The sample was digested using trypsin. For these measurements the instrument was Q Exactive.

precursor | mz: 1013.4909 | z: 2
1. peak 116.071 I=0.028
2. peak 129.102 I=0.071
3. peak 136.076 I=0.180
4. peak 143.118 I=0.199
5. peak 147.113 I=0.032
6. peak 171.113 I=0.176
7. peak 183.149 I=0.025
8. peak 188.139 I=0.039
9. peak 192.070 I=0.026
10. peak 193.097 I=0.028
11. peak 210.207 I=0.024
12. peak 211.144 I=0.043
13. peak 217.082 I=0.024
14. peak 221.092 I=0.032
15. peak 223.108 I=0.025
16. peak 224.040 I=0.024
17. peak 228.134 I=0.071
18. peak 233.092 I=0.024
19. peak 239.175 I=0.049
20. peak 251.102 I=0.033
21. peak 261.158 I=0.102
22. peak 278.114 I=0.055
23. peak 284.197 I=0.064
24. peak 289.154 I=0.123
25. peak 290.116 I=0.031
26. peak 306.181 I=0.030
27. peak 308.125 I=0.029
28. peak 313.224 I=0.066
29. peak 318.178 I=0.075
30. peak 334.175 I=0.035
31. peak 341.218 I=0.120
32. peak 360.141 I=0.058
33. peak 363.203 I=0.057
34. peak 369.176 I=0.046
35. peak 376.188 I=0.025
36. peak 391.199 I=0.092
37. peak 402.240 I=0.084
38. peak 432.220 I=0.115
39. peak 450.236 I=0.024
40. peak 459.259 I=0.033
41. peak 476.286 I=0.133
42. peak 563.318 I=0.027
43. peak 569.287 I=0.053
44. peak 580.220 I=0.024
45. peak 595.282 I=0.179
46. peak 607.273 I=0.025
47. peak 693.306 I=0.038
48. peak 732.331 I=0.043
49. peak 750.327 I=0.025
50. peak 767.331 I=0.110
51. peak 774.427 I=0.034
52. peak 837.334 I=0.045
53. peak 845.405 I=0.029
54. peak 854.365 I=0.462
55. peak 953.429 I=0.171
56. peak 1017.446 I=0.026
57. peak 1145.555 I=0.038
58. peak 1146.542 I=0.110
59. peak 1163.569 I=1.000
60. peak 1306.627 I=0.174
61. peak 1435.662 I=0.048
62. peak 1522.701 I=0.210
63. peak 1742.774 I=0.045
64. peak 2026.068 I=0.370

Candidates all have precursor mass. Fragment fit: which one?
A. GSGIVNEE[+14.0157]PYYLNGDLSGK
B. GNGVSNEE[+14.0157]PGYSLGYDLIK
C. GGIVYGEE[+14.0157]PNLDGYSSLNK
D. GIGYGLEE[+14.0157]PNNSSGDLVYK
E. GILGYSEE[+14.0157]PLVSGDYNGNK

E = GILGYSEE[+14.0157]PLVSGDYNGNK. Looking at matched b and y ions, we get 1 for A, 1 for B, 3 for C, 4 for D and 16 for E.

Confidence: probable
Marked peaks:
| m/z | ion |
|---|---|
| 129.102 | y1-H2O |
| 136.076 | imm(Y) |
| 143.118 | a2 |
| 147.113 | y1 |
| 171.113 | b2 |
| 183.149 | int PL-CO |
| 193.097 | int GY-CO |
| 211.144 | int PL |
| 217.082 | int SE |
| 221.092 | int GY |
| 223.108 | int YS-CO |
| 233.092 | int YS-H2O |
| 251.102 | int YS |
| 261.158 | y2 |
| 278.114 | int YN |
| 284.197 | b3 |
| 290.116 | int GYS-H2O |
| 308.125 | int GYS |
| 313.224 | a4 |
| 318.178 | y3 |
| 334.175 | int LGY |
| 341.218 | b4 |
| 360.141 | int SEE[+14.0157] |
| 432.220 | y4 |
| 595.282 | y5 |
| 767.331 | y7 |
| 837.334 | y8-NH3 |
| 845.405 | b8-H2O |
| 854.365 | y8 |
| 953.429 | y9 |
| 1145.555 | y11-H2O |
| 1146.542 | y11-NH3 |
| 1163.569 | y11 |
| 1306.627 | y12 |
| 1435.662 | y13 |
| 1522.701 | y14 |
| 1742.774 | y16 |